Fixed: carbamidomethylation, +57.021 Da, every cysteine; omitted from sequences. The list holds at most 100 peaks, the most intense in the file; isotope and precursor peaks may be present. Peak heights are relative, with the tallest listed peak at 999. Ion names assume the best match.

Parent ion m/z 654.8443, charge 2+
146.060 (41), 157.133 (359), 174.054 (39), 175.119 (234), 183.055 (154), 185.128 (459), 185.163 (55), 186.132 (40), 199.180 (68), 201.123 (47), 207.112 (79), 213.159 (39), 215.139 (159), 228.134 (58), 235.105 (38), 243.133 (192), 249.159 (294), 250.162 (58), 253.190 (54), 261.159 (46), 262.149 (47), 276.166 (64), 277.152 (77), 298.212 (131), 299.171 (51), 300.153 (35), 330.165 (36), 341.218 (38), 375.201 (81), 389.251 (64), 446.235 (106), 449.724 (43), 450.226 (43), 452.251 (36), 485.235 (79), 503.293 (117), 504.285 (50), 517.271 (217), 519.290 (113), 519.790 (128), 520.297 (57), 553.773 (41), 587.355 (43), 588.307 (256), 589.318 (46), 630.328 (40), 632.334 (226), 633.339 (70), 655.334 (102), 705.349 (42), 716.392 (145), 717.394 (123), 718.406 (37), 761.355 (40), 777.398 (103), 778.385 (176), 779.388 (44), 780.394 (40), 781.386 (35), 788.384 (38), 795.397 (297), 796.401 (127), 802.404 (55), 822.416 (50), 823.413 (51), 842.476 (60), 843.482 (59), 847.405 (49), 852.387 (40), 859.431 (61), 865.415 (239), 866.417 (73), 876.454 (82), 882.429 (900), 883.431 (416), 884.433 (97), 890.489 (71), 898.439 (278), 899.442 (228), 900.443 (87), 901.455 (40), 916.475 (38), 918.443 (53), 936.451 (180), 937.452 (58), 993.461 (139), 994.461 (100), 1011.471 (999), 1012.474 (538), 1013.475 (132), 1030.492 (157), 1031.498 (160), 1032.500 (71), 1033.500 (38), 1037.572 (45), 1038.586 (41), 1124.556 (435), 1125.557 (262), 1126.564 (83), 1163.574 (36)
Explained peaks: y1 +R at 175.119, y2 +T at 276.166, y3 +L at 389.251, y4 +N at 503.293, y5 +Q[Deamidated] at 632.334, y6 +Y at 795.397, y7 +S at 882.429, y8 +E at 1011.471, y9 +I at 1124.556, b2 +AL at 185.128, b3 +I at 298.212, y8-H2O at 993.461, y9-H2O++ at 553.773, b7-H2O at 788.384, a2 at 157.133, LT internal at 215.139, NL internal at 228.134, IE internal at 243.133, IES internal at 330.165, b2 isotope at 186.132, y5 isotope at 633.339, y6 isotope at 796.401, y7 isotope at 883.431, y7 2nd isotope at 884.433, y8-H2O isotope at 994.461, y8 isotope at 1012.474, y8 2nd isotope at 1013.475, y9 isotope at 1125.557, y9 2nd isotope at 1126.564
Best hit: ALIESYQ[Deamidated]NLTR (confidence 75%); alternatively ALIESYQN[Deamidated]LTR (confidence 25%)
Precursor neutral mass: 1307.674 Da

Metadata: The sample originates from Homo sapiens. Sample details: run type: fraction series; strain: Jurkat; material: cell lysate; extract: ubiquitinated peptides (COFRADIC enrichment); method: Q Exactive. For digestion, trypsin was used. Acquired with HCD fragmentation.